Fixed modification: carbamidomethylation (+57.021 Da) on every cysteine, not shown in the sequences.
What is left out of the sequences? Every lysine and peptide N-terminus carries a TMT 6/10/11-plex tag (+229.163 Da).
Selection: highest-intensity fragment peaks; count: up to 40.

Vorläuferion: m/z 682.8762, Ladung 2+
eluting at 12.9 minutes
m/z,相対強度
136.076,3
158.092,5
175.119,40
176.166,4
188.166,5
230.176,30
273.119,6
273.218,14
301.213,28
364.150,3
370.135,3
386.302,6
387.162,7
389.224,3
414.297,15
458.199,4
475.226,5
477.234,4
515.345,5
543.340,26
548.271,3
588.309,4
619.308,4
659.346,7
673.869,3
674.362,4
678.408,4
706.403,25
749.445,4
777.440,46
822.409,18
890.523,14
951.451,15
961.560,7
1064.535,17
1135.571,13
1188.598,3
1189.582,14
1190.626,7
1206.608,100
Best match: AIEYAIANDR
How sure: 99%
Also possible: none
PTMs: only the fixed ones
Molecular formula: C57[13C]4H98N15[15N]O19
Bonds covered: 8 of 9
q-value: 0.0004
Protein: Isocitrate dehydrogenase [NADP] (icd, P08200)
Residues: 213-222
Organism: Escherichia coli
Order not shown by the fragments: N8-D9
Labelled peaks:
- 777.440: b(5)
- 175.119: y(1)
- 543.340: b(3)
- 706.403: b(4)
- 822.409: y(7)
- 1064.535: y(9)
- 951.451: y(8)
- 414.297: b(2)
- 890.523: b(6)
- 1190.626: b(9)
- 961.560: b(7)
- 387.162: y(3)-NH3
- 659.346: y(6)
- 386.302: a(2)
- 273.119: y(2)-NH3
- 475.226: y(4)
- 515.345: a(3)
- 158.092: y(1)-NH3
- 749.445: a(5)
- 588.309: y(5)
- 458.199: y(4)-NH3
- 674.362: precursor-NH3(2+)
- 477.234: int(IEYA)
- 673.869: precursor-H2O(2+)
- 136.076: immonium Y
- 364.150: int(EYA)

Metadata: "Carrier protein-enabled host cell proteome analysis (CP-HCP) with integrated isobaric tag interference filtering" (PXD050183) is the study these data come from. Sample: Escherichia coli. The sample: strain: DH5-alpha; material: cell lysate digest; medium: LB broth. The proteins underwent trypsin digestion. MS/MS on Orbitrap Fusion, fragmentation by HCD.